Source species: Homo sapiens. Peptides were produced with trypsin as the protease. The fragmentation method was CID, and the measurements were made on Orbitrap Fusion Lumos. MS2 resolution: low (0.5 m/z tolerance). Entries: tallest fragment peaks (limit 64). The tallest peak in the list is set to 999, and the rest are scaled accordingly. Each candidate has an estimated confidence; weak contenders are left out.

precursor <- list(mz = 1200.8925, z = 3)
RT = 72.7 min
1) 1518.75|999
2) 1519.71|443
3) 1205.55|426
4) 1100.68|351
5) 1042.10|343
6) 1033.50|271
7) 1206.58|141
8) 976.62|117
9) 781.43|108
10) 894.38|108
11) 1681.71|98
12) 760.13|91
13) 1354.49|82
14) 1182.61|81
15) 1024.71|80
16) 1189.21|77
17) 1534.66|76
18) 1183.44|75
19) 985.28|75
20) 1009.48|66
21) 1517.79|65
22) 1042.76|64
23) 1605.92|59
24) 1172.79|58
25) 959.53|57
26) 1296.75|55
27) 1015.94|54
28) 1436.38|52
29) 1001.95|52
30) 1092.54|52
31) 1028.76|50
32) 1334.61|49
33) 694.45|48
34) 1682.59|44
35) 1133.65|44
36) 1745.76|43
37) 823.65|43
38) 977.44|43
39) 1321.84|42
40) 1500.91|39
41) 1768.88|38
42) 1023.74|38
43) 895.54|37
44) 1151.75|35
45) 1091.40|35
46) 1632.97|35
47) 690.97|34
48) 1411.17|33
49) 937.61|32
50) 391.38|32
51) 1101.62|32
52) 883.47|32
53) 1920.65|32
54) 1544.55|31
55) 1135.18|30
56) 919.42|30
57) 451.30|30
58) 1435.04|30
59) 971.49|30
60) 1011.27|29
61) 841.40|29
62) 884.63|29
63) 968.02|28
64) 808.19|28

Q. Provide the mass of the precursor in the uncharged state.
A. Taking the proton mass 1.00728 off the m/z and then multiplying by 3 gives 3599.656 Da.

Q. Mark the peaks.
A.
694.45: y6
781.43: y7 +S
894.38: y8 +I
1009.48: y9 +D
1205.55: y11 +PV
1334.61: y12 +E
1518.75: y14 +PS
760.13: y14²⁺
1745.76: y16 +NL
1100.68: y27³⁺
1534.66: b11
1681.71: b12 +F
841.40: b12²⁺
1768.88: b13 +S
1042.10: b16²⁺ +SNL
1296.75: b21²⁺
1354.49: b22²⁺ +D
1605.92: b27²⁺
959.53: b6-NH3
976.62: b6 or b15-H2O²⁺
895.54: y8 iso1
1519.71: y14 iso1
1682.59: b12 iso1

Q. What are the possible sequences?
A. NGEENK[+304.2071]DDDNVFSSNLPSEPVDISTAMSER
Estimated confidence: 0.99

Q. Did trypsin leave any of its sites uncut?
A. 1 (after K6).

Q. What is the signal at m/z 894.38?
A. m/z 894.38 = y8; the last 8 residues (ISTAMSER), charge 1+.

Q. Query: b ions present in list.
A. b11, b12, b13, b16, b21, b22 and b27.

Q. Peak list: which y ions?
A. y6, y7, y8, y9, y11, y12, y14, y16 and y27.